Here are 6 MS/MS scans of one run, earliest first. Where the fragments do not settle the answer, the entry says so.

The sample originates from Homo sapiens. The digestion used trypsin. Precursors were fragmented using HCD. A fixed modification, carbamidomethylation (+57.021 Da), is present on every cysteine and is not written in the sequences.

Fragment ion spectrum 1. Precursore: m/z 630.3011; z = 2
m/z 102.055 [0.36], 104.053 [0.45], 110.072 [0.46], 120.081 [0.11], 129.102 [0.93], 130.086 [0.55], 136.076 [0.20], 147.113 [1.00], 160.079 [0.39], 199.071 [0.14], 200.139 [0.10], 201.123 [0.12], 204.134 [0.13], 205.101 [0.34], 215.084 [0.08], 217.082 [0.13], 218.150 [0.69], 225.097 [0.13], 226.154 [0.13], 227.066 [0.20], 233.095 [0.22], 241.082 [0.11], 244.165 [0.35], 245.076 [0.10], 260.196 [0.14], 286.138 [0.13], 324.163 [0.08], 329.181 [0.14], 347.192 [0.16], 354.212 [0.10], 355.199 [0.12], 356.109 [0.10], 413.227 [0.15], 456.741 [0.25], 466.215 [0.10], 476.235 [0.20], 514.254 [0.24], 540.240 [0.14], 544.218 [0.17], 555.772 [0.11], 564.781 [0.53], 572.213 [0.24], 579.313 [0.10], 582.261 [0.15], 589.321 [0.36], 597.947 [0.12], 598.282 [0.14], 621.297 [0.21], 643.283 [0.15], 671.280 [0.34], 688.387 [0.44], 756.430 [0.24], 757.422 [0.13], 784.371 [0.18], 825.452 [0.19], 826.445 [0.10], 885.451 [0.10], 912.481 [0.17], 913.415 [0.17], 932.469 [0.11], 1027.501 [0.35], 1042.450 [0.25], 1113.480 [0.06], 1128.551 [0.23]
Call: MTDSHVLEEAK
Estimated confidence: 99%
Calculated mass: 1258.5864 Da | Protein: Histone acetyltransferase KAT2B (KAT2B, Q92831) | Precursor neutral mass: 1258.588 Da
Peak annotations: E immonium at 102.055 | M immonium at 104.053 | H immonium at 110.072 | y1-H2O+ at 129.102 | y1-NH3+ at 130.086 | y1+ at 147.113 | int(TD-H2O) at 199.071 | y2-H2O+ at 200.139 | y2-NH3+ at 201.123 | a2+ at 205.101 | b2-H2O+ at 215.084 | int(TD) at 217.082 | y2+ at 218.150 | int(SH) at 225.097 | b2+ at 233.095 | y3-H2O+ at 329.181 | y3+ at 347.192 | y7++ at 413.227 | y8++ at 456.741 | y4+ at 476.235 | y9++ at 514.254 | a5+ at 544.218 | y10-H2O++ at 555.772 | y10++ at 564.781 | b5+ at 572.213 | y5+ at 589.321 | precursor-H2O++ at 621.297 | a6+ at 643.283 | b6+ at 671.280 | y6+ at 688.387 | b7+ at 784.371 | y7+ at 825.452 | y8+ at 912.481 | b8+ at 913.415 | y9+ at 1027.501 | b9+ at 1042.450 | b10+ at 1113.480 | y10+ at 1128.551

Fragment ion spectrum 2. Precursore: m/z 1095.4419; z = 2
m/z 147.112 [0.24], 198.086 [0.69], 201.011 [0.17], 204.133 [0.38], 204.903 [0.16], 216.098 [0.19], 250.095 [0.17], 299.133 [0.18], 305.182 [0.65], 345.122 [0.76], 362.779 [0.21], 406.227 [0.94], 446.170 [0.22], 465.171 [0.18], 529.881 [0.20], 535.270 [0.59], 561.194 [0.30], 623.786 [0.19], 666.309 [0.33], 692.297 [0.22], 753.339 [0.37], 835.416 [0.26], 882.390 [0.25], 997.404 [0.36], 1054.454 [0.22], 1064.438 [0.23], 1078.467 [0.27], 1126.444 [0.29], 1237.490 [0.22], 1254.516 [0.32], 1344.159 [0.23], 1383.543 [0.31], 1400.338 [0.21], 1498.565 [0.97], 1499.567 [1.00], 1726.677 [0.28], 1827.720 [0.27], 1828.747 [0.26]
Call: GGTM[Oxidation]TDLDEQEDESMETTGK
Estimated confidence: 99%
Calculated mass: 2188.8624 Da | Protein: SWI/SNF complex subunit SMARCC2 (SMARCC2, Q8TAQ2) | Precursor neutral mass: 2188.869 Da
Peak annotations: y1+ at 147.112 | b3-H2O+ at 198.086 | y2+ at 204.133 | b3+ at 216.098 | b4-CH4SO+ at 299.133 | y3+ at 305.182 | b4-H2O+ at 345.122 | y4+ at 406.227 | b5-H2O+ at 446.170 | y5+ at 535.270 | b6-H2O+ at 561.194 | y6+ at 666.309 | b7+ at 692.297 | y7+ at 753.339 | y8+ at 882.390 | y9+ at 997.404 | b10+ at 1064.438 | y10+ at 1126.444 | y11-NH3+ at 1237.490 | y11+ at 1254.516 | y12+ at 1383.543 | y13+ at 1498.565 | y13+ isotope at 1499.567 | y15+ at 1726.677 | y16+ at 1827.720

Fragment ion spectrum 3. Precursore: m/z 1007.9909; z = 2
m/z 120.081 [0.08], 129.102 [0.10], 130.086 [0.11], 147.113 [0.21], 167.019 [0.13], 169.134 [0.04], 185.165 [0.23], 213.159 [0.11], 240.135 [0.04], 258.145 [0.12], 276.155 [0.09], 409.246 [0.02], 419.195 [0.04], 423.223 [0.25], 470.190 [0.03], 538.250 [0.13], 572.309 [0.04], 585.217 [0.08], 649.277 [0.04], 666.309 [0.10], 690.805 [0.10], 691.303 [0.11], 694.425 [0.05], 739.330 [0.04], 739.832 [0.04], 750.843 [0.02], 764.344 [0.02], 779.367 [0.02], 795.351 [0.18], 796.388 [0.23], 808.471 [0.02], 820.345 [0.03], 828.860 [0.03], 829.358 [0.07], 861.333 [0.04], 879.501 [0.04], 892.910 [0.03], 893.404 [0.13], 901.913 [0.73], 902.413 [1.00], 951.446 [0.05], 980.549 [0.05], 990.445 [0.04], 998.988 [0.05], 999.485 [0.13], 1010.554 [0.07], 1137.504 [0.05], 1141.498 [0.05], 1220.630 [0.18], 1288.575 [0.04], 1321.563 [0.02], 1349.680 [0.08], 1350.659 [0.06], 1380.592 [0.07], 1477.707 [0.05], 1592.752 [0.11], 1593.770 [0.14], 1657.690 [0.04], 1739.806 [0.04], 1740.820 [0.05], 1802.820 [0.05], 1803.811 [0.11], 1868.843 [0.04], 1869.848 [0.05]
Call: LVPVERNAEPDEQDFEK
Estimated confidence: 99%
Calculated mass: 2013.9643 Da | Protein: Elongin-A (ELOA, Q14241) | Precursor neutral mass: 2013.967 Da
Peak annotations: F immonium at 120.081 | y1-H2O+ at 129.102 | y1-NH3+ at 130.086 | y1+ at 147.113 | a2+ at 185.165 | b2+ at 213.159 | y2-H2O+ at 258.145 | y2+ at 276.155 | y3+ at 423.223 | int(PDEQ) at 470.190 | y4+ at 538.250 | int(PDEQD) at 585.217 | y5-NH3+ at 649.277 | y5+ at 666.309 | b6+ at 694.425 | y12++ at 739.330 | y12++ isotope at 739.832 | y6+ at 795.351 | b7+ at 808.471 | b8+ at 879.501 | y15-H2O++ at 892.910 | y15-NH3++ at 893.404 | y15++ at 901.913 | y15++ isotope at 902.413 | y16++ at 951.446 | precursor-H2O++ at 998.988 | precursor-NH3++ at 999.485 | b11+ at 1220.630 | y11+ at 1321.563 | b12+ at 1349.680 | b14+ at 1592.752 | y15+ at 1802.820

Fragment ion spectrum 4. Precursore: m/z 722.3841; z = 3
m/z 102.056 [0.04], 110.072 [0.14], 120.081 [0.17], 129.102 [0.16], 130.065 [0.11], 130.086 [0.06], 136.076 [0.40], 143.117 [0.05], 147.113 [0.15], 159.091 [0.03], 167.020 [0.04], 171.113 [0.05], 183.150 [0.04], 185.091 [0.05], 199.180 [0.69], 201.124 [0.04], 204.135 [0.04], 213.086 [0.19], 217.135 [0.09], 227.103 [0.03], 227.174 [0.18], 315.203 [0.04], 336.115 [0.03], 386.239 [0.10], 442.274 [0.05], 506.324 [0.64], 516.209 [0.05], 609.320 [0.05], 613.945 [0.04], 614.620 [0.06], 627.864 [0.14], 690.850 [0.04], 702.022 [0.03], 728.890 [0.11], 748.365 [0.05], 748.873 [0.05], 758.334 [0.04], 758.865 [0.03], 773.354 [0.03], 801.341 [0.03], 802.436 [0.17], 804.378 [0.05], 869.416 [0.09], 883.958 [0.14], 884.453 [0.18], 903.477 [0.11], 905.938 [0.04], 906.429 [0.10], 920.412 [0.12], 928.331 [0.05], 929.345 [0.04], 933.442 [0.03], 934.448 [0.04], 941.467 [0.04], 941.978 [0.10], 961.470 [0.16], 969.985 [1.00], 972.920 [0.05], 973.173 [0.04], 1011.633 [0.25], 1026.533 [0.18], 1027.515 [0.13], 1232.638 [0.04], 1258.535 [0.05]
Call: IIGDYFSDQDPRVRTAAIK
Estimated confidence: 99%
Calculated mass: 2164.1277 Da | Protein: Integrator complex subunit 4 (INTS4, Q96HW7) | Precursor neutral mass: 2164.130 Da
Peak annotations: F immonium at 120.081 | y1-H2O+ at 129.102 | y1-NH3+ at 130.086 | Y immonium at 136.076 | int(IG-CO) at 143.117 | y1+ at 147.113 | int(IG) at 171.113 | int(DP-CO) at 185.091 | a2+ at 199.180 | int(DP) at 213.086 | b2+ at 227.174 | int(GDY) at 336.115 | y9++ at 506.324 | y11++ at 627.864 | y13++ at 728.890 | y14++ at 802.436 | y15++ at 883.958 | y15++ isotope at 884.453 | y16++ at 941.467 | y17-NH3++ at 961.470 | y17++ at 969.985 | y9+ at 1011.633 | y18++ at 1026.533

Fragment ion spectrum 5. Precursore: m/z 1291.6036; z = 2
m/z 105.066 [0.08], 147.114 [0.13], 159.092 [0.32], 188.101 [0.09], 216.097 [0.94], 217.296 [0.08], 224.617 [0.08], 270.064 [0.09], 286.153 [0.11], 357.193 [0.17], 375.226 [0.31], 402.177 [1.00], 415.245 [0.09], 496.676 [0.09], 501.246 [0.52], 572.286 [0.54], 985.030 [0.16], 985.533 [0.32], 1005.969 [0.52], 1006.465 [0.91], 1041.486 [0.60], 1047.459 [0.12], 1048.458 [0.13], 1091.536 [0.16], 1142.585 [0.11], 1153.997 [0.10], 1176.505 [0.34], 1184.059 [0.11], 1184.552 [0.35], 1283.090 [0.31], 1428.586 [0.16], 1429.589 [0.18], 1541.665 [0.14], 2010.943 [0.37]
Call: SQWVAPSSVVLHDEGQNEEDVEK
Estimated confidence: 90%
Calculated mass: 2581.1932 Da | Protein: Exosome complex exonuclease RRP44 (DIS3, Q9Y2L1) | Precursor neutral mass: 2581.193 Da
Peak annotations: y1+ at 147.114 | W immonium at 159.092 | a2+ at 188.101 | b2+ at 216.097 | int(WV) at 286.153 | int(WVA) at 357.193 | y3+ at 375.226 | b3+ at 402.177 | b4+ at 501.246 | b5+ at 572.286 | y18++ at 1005.969 | y18++ isotope at 1006.465 | y19++ at 1041.486 | y9+ at 1047.459 | y9+ isotope at 1048.458 | y10+ at 1176.505 | y21++ at 1184.059 | precursor-NH3++ at 1283.090 | y12+ at 1428.586 | y12+ isotope at 1429.589 | y13+ at 1541.665 | y18+ at 2010.943

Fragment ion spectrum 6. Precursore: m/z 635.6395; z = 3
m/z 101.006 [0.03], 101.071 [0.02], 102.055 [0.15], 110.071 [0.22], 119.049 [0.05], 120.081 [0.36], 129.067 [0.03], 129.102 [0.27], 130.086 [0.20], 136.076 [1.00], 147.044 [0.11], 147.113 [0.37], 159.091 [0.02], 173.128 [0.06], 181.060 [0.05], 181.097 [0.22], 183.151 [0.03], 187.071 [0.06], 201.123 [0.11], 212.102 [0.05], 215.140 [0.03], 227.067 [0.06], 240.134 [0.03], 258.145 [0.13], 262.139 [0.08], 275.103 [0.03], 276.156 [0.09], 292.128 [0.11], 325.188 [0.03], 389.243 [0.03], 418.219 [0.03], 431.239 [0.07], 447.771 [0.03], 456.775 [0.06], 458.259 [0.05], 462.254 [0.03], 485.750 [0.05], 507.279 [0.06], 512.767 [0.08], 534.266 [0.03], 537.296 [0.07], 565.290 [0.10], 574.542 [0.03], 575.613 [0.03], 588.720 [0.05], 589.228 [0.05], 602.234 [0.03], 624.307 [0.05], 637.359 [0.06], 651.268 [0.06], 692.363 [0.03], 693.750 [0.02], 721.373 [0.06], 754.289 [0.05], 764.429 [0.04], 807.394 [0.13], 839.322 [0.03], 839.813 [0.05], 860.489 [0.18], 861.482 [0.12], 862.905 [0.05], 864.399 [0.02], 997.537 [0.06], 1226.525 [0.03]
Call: YQDDNSLAHPN[Deamidated]LFIEK
Estimated confidence: 45%
Close rivals: YQDDN[Deamidated]SLAHPNLFIEK [45%]
Protein: Serine/Arginine-related protein 53 (RSRC1, Q96IZ7) | Precursor neutral mass: 1903.897 Da
Peak annotations (top candidate): Q immonium at 101.071 | E immonium at 102.055 | H immonium at 110.071 | F immonium at 120.081 | y1-H2O+ at 129.102 | y1-NH3+ at 130.086 | Y immonium at 136.076 | y1+ at 147.113 | int(SL-CO) at 173.128 | int(SL) at 201.123 | y2-H2O+ at 258.145 | b2-NH3+ at 275.103 | y2+ at 276.156 | b2+ at 292.128 | y3+ at 389.243 | y7++ at 431.239 | y12++ at 692.363 | y6+ at 764.429 | y14++ at 807.394 | y7+ at 861.482 | y15-NH3++ at 862.905